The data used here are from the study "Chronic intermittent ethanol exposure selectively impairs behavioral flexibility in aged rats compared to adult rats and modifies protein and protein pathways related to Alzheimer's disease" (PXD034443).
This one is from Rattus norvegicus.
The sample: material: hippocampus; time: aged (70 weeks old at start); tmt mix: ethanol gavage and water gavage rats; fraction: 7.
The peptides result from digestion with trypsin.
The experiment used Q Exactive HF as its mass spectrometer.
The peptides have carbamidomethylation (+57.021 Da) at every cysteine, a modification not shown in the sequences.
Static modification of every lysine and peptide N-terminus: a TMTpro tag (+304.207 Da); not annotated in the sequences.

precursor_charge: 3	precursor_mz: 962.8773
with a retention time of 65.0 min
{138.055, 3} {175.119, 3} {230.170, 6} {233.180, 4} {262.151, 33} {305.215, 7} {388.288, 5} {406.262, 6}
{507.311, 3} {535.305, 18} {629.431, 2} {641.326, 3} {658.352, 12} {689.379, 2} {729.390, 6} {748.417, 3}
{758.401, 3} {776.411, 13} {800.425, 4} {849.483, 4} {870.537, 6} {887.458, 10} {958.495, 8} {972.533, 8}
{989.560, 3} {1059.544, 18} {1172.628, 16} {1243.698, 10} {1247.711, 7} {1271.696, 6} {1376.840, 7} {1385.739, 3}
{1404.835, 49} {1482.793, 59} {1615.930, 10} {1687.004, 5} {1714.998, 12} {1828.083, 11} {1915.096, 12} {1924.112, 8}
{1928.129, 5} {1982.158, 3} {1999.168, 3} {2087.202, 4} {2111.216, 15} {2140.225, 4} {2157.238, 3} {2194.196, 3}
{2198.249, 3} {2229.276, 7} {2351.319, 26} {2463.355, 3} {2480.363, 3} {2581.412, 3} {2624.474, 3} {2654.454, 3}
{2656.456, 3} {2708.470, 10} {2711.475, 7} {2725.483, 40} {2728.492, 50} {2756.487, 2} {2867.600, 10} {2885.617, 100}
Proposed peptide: TEPGSPVKPNVLTASAAPLADSR - 99%
Modifications: only the fixed ones; Molecular formula: C114[13C]14H214N30[15N]4O40; Calculated mass: 2885.6108 Da; From protein: Protein phosphatase 1 regulatory subunit (Ppp1r12c, A0A0G2K4R1); Location: 504-526; Organism: Rattus norvegicus; Residues whose order the peaks leave open: P3-G4, P6-V7, P18-D21
Assignments: y15 1482.793, b8 1404.835, y2 262.151, b2 535.305, y11 1059.544, y12 1172.628, y18 2111.216, b5 776.411, y16 1915.096, y6 658.352, b11 1714.998, b12 1828.083, b10 1615.930, y9 887.458, y10 958.495, b7 972.533, b17 2229.276, a8 1376.840, tag ion 305.215, y7 729.390, b1 406.262, internal PGSPVK 870.537, y13 1271.696, a11 1687.004, y8 800.425, b15 2087.202, b11-NH3++ 849.483, b16-H2O 2140.225, y14 1385.739, y19 2198.249, y22-H2O 2463.355, y1 175.119, b5-H2O 758.401, a5 748.417, b14-H2O 1982.158, a2 507.311, y6-NH3 641.326, internal PVK 629.431, b4 689.379